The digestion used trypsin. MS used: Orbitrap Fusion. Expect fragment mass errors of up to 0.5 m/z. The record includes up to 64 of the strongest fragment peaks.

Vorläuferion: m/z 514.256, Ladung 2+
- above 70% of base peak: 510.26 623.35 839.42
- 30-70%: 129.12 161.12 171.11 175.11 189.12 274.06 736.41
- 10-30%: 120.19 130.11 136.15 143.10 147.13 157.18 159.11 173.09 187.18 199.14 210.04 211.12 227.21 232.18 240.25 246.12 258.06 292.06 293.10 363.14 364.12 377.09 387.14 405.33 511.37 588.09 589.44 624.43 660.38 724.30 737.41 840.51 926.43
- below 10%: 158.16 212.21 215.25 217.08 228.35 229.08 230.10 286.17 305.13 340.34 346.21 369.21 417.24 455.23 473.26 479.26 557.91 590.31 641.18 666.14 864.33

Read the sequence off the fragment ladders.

The precursor, m/z 514.256 with charge state 2+, has neutral mass 1026.497 Da.

y ladder, read from the C-terminal end, beginning with water plus a proton (19.018):
y1 175.11: +156.09 = R
y2 232.18: +57.07 = G
y3 363.14: +130.96 = M
y4 510.26: +147.12 = F
y5 623.35: +113.09 = L/I
y6 736.41: +113.06 = L/I
y7 839.42: +103.01 = C
y8 926.43: +87.01 = S
Difference between MH+ and the last y ion: 101.07 = T

In the b series, reading runs from the N-terminus and begins at a proton (1.007):
b2 189.12: +188.11 = a gap that may be G + M, or S + T (this step gives no order)
b3 292.06: +102.94 = C

Peptide matched to the spectrum: TSCLLFMGR, computed mass 1026.499 Da. These steps cannot tell L from I.

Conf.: 0.99
What each peak is: 120.19: F immonium, 161.12: a2, 171.11: b2-H2O, 175.11: y1, 189.12: b2, 232.18: y2, 274.06: b3-H2O, 292.06: b3, 363.14: y3, 387.14: b4-H2O, 510.26: y4, 511.37: y4 M+1, 623.35: y5, 624.43: y5 M+1, 736.41: y6, 737.41: y6 M+1, 839.42: y7, 840.51: y7 M+1, 926.43: y8